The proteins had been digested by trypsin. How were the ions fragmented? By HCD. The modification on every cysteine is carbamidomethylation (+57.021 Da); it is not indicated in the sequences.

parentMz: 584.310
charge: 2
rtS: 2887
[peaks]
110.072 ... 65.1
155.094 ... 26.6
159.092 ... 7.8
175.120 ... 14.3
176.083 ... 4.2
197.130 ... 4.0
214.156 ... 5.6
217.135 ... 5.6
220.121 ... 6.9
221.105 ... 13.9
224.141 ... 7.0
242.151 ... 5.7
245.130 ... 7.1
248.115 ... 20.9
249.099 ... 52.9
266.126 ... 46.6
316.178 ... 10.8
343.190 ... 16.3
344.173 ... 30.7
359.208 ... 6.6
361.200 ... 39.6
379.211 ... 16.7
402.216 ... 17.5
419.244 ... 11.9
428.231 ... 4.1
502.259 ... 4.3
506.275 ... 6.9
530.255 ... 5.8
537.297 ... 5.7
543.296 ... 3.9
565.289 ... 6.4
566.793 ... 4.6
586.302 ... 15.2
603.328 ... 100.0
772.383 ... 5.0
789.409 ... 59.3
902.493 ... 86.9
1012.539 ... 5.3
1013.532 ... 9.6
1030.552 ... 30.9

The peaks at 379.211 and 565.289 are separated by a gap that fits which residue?
The gap equals 186.078 and corresponds to tryptophan (W), which has a residue mass of 186.079.

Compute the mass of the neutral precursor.
M = (m/z − 1.00728) × 2 = 1166.605 Da.

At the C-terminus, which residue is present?
Arginine, written R.

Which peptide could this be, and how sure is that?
{"HQLWPSPFR": "99%"}

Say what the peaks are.
y1 +R 175.12, y3 +PF 419.24, y4 +S 506.28, y5 +P 603.33, y6 +W 789.41, y7 +L 902.49, y8 +Q 1030.55, b2 +HQ 266.13, b3 +L 379.21, b4 +W 565.29, y3-NH3 402.22, y4-NH3 2+ 245.13, y5-NH3 586.30, y6-NH3 772.38, y8-H2O 1012.54, y8-NH3 1013.53, b2-H2O 248.12, b2-NH3 249.10, b3-H2O 361.20, a4 537.30, int QL-CO 214.16, int QL 242.15, int QLW 428.23, imm. H 110.07, imm. W 159.09

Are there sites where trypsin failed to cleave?
No site was missed.

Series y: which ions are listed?
y1, y3, y4, y5, y6, y7 and y8.